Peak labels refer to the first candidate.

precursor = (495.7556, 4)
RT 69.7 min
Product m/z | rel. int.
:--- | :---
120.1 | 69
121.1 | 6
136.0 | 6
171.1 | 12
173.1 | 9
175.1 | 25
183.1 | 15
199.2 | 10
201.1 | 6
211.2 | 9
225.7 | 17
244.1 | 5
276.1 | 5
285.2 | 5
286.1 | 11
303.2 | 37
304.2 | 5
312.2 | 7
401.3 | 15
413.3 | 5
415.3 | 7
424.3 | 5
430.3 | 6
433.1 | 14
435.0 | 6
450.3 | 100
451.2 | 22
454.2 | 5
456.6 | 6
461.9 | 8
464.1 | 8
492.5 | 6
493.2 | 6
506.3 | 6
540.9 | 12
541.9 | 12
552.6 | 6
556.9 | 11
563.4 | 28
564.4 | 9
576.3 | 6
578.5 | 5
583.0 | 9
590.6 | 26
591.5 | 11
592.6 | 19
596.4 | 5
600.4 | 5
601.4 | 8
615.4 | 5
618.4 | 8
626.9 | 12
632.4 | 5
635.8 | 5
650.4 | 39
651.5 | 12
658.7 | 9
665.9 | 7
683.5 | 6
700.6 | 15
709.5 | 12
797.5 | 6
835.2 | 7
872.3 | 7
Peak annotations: imm. F = 120.1, imm. Y = 136.0, a(2) = 171.1, y(1) = 175.1, b(2) = 199.2, y(3) 2+ = 225.7, y(2)-H2O = 285.2, y(2)-NH3 = 286.1, y(2) = 303.2, b(3) = 312.2, y(3) = 450.3, y(3) iso1 = 451.2, b(9) 2+ = 556.9, y(4) = 563.4, y(4) iso1 = 564.4, b(10) 2+ = 592.6, y(5) = 650.4, y(5) iso1 = 651.5, b(11) 2+ = 665.9, b(12)-H2O 2+ = 700.6, b(12) 2+ = 709.5, y(6) = 797.5
Likeliest peptide: TPINEYKHEAFSLFQR
Est. probability: 0.99
Mods: none
Elemental formula: C91H134N24O26
Theoretical neutral mass: 1978.9901 Da
Explained intensity: 59%
Cleavages seen: 9 of 15
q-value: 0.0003
Protein: Protein translocase subunit SecA (secA, A0A147J9K7)
Protein positions: 791-806
Observed mass: 1978.993 Da

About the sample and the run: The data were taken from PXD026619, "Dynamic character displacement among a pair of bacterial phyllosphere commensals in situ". The study covers Rhizobium sp. Leaf68 and Sphingomonas sp. Leaf257. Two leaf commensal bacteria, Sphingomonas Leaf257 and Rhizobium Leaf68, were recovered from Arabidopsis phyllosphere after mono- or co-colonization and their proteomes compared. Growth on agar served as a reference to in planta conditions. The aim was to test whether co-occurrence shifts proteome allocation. Cell pellets lysed in urea with sonication, reduced, alkylated, trypsin digested, C18 desalted; analysed by nanoUPLC on Orbitrap Fusion Tribrid, 3% ACN/0.1% FA resolubilization. The proteins had been digested by trypsin. The mass spectrometer used was Orbitrap Fusion, with HCD as the fragmentation method. Fragments were measured at unit resolution, so match them within 0.5 m/z.